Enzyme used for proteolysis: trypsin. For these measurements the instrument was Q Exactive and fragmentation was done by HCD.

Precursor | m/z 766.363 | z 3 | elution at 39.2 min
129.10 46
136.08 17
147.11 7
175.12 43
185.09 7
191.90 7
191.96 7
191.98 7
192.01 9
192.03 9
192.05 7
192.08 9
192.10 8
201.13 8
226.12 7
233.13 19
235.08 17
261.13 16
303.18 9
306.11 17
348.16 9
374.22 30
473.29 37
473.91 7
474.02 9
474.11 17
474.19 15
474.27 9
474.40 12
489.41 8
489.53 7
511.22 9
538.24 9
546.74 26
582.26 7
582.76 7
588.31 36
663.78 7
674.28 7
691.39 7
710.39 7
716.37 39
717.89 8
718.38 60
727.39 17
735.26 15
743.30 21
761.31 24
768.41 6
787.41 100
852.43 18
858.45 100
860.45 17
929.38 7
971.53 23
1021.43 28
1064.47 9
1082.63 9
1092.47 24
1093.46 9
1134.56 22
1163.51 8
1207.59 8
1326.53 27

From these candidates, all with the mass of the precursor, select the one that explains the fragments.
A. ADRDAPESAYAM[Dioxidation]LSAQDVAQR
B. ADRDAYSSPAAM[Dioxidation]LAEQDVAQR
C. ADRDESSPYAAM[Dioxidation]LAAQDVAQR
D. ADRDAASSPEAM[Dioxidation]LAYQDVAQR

Select C (ADRDESSPYAAM[Dioxidation]LAAQDVAQR). How many b and y ions does each candidate match? 7 for A, 6 for B, 20 for C and 7 for D.

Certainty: good, 90%
Peak identities: 136.08 -> Y immonium, 175.12 -> y1, 185.09 -> int(SP), 233.13 -> int(PY-CO), 235.08 -> int(AM[Dioxidation]), 261.13 -> int(PY), 303.18 -> y2, 306.11 -> int(AAM[Dioxidation]), 348.16 -> int(SPY), 374.22 -> y3, 473.29 -> y4, 511.22 -> b9 2+, 546.74 -> b10 2+, 582.26 -> b11 2+, 588.31 -> y5, 663.78 -> b12 2+, 674.28 -> b6, 716.37 -> y6, 743.30 -> b7-H2O, 761.31 -> b7, 787.41 -> y7, 858.45 -> y8, 971.53 -> y9, 1021.43 -> b9, 1064.47 -> a10, 1092.47 -> b10, 1134.56 -> y10, 1163.51 -> b11, 1326.53 -> b12